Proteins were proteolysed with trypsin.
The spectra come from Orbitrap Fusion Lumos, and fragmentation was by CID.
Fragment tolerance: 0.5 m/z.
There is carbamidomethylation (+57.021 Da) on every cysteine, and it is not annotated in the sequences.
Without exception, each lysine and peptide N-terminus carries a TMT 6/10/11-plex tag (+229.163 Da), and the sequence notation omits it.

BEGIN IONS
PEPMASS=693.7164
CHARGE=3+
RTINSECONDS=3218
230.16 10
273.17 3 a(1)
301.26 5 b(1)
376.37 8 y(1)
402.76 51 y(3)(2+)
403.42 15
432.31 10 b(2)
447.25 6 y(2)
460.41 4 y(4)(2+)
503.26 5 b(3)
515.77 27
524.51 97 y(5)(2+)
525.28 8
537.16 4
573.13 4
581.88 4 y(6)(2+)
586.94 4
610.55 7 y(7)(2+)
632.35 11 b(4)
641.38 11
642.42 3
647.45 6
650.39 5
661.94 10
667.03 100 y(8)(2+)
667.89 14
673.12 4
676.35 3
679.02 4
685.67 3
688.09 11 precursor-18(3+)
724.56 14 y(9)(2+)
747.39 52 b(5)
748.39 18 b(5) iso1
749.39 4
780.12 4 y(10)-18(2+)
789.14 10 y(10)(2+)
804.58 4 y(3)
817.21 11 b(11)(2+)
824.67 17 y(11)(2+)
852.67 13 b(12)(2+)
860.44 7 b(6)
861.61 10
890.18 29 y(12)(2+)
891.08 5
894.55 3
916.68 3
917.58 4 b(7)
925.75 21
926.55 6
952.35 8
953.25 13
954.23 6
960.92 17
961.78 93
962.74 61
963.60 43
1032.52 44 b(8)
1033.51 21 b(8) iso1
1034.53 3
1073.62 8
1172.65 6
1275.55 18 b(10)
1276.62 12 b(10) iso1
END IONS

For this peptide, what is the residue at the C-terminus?
Lysine, K.

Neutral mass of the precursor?
The calculation (m/z − 1.00728) × 3 returns 2078.127 Da.

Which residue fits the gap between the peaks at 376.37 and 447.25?
It works out to 70.88, which fits alanine (A) (residue mass 71.04).

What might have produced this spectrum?
AMAEDLGDQDKAK
Assignment confidence: 99%

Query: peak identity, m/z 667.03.
At m/z 667.03: y(8)(2+), corresponding to the last 8 residues (LGDQDKAK), charge 2+.

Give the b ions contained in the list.
b1, b2, b3, b4, b5, b6, b7, b8, b10, b11 and b12.

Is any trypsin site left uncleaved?
Yes; the enzyme missed 1, after K11.

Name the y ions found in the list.
y1, y2, y3, y4, y5, y6, y7, y8, y9, y10, y11 and y12.